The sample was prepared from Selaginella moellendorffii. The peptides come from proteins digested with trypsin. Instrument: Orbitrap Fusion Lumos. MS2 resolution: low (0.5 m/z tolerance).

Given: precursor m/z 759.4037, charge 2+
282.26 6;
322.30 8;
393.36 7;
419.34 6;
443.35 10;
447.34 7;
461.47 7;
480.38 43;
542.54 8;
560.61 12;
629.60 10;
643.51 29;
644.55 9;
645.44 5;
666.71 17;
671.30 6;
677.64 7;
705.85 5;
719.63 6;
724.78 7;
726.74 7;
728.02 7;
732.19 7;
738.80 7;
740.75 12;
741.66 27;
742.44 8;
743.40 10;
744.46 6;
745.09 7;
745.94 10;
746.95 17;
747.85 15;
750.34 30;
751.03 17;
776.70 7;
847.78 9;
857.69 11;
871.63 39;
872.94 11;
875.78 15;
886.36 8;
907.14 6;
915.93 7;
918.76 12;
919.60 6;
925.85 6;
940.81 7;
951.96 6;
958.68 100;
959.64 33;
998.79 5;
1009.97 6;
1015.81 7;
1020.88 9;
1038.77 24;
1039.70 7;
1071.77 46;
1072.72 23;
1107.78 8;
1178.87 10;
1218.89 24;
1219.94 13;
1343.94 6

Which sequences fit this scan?
VSLFLSDLYSAFR (99%)

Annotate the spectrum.
y2 322.30 | y3 393.36 | y4 480.38 | y5 643.51 | y7 871.63 | y8 958.68 | y9 1071.77 | y10 1218.89 | y11²⁺ 666.71 | b4 447.34 | b5 560.61 | b8 875.78 | b9 1038.77 | b12 1343.94 | b3-H2O 282.26 | b5-H2O 542.54 | b6-H2O 629.60 | b8-H2O 857.69 | b10-H2O 1107.78 | b11-H2O 1178.87 | y5 isotope 644.55 | y8 isotope 959.64 | b9 isotope 1039.70 | y9 isotope 1072.72 | y10 isotope 1219.94

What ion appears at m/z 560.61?
The m/z 560.61 peak is b5, meaning the first 5 residues (VSLFL), charge 1+.

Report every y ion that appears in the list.
y2, y3, y4, y5, y7, y8, y9, y10 and y11.

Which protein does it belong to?
Translin (SELMODRAFT_420404, D8SBW4), residues 162 to 174.